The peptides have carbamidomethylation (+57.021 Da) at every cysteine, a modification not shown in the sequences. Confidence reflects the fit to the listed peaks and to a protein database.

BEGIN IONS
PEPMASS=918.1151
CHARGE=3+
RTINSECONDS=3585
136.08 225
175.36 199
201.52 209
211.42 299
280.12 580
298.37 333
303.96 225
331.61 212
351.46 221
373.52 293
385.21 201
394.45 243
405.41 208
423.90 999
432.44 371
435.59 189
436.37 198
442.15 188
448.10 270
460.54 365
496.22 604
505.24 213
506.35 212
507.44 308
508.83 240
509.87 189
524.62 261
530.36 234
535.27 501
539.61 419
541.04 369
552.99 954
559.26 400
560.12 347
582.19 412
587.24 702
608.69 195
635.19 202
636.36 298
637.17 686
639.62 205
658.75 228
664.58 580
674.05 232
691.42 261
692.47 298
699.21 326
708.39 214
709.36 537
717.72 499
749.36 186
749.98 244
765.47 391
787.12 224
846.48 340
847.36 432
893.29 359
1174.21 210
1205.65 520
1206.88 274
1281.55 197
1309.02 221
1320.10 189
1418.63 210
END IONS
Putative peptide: LGQHVVGMAPLSVGSLDDEPGGETETR selected as M+1
Confidence in the match: fairly high, 90%
Modifications: none
Theoretical neutral mass: 2750.3181 Da
Matched intensity: 31%
Cleavages seen: 15 of 26
Protein: Elongation factor Ts, mitochondrial (Tsfm, Q9CZR8)
Position in protein: 255-281
Neutral mass: 2751.323 Da (M+1 peak)
Assignments:
423.90: y8++
496.22: b10++
1205.65: y11
535.27: b5
717.72: b15++
893.29: b9
846.48: y8
636.36: b13-H2O++
692.47: y6
691.42: b7
674.05: b14++
708.39: b15-H2O++
1174.21: b24++
405.41: y3
635.19: y5
175.36: y1
436.37: b4
1320.10: y26++
749.36: y7

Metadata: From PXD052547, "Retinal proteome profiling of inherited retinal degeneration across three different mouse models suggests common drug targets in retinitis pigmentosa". The sample derives from Mus musculus. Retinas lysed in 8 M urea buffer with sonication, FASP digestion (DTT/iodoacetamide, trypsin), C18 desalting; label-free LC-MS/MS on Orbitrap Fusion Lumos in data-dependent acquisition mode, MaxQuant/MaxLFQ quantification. Sample details: material: retina; genotype: RhoP23H/WT heterozygous; health: retinitis pigmentosa model (autosomal dominant). The sample was digested using trypsin. Acquisition: HCD on Orbitrap Fusion Lumos. The fragment scans are low resolution (about ±0.5 m/z).